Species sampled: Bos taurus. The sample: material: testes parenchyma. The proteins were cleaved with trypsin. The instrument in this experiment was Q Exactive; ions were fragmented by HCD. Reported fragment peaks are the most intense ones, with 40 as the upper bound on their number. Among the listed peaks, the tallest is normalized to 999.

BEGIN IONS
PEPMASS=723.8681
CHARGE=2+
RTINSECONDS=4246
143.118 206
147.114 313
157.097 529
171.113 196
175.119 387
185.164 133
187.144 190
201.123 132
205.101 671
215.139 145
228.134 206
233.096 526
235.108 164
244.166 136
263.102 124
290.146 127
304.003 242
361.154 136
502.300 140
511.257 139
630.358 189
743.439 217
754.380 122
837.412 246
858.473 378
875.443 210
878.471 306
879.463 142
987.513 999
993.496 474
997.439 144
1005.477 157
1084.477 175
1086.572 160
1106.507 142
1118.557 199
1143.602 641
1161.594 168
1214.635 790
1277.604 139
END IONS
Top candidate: TMAGVEDLQLVDR (firm)
Molecular formula: C60H103N17O22S
Precursor mass error: +2.2 ppm
Explained intensity: 56%
Bonds covered: 10 of 12
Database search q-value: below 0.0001
Protein: procollagen-proline 3-dioxygenase (P3H2, A6QLY3)
Organism: Bos taurus
Measured neutral mass: 1445.722 Da
Marked peaks: 157.097: internal GV, 175.119: y1, 205.101: a2, 228.134: internal AGV, 233.096: b2, 290.146: y2, 361.154: b4, 502.300: y4, 630.358: y5, 743.439: y6, 858.473: y7, 987.513: y8, 1086.572: y9, 1143.602: y10, 1214.635: y11